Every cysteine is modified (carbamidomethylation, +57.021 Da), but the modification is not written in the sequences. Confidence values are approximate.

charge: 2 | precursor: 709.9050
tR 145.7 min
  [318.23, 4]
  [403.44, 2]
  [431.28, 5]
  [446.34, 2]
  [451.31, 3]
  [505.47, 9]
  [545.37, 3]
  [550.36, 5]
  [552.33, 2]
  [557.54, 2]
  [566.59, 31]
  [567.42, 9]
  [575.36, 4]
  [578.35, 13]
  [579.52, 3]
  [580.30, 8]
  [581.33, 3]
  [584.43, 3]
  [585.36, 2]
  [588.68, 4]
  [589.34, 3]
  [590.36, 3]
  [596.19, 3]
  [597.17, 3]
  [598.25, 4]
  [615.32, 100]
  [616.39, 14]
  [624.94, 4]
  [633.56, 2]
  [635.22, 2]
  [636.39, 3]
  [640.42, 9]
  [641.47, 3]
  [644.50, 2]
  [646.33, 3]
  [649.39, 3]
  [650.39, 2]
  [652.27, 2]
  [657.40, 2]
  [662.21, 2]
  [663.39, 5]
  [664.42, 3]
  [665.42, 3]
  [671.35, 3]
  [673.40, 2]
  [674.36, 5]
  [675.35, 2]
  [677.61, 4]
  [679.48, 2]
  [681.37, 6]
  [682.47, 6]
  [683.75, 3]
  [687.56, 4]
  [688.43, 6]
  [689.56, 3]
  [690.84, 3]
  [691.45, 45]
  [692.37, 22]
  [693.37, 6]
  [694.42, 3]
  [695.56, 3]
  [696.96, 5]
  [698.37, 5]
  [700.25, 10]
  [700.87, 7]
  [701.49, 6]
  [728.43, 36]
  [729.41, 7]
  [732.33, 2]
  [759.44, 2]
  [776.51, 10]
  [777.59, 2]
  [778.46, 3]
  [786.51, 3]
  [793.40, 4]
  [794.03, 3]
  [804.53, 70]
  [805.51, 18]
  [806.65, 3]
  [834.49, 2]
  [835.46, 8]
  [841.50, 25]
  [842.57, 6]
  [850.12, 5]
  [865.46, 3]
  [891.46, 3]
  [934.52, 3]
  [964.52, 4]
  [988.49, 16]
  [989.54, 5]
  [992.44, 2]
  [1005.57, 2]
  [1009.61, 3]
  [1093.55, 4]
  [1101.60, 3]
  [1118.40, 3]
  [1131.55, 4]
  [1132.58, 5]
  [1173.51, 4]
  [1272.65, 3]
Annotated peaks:
ion	m/z
y5	615.32
y6 +L	728.43
y7 +I	841.50
y8 +F	988.49
y9 +L	1101.60
b3 +GIF	318.23
b4 +L	431.28
b5 +F	578.35
b6 +I	691.45
b7 +L	804.53
b11	1272.65
b6-H2O	673.40
b7-H2O	786.51
a5	550.36
a7	776.51
b5 isotope	579.52
y5 isotope	616.39
b6 isotope	692.37
y6 isotope	729.41
b7 isotope	805.51
y7 isotope	842.57
y8 isotope	989.54
Candidate sequences:
#1 GIFLFILPDQQK, near certain
Mods: none | Theoretical neutral mass: 1417.7969 Da | Precursor mass error: -1.0 ppm | Matched intensity: 56% | Bonds covered: 6 of 11 | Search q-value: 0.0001 | Residues the ladder does not order: G1-F3, P8-Q11

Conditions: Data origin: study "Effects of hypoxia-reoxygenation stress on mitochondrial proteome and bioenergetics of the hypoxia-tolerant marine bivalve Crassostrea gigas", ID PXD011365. Sample: Magallana gigas. The digest was prepared with trypsin. Fragmented using CID. Fragment masses are of low resolution, good to about 0.5 m/z.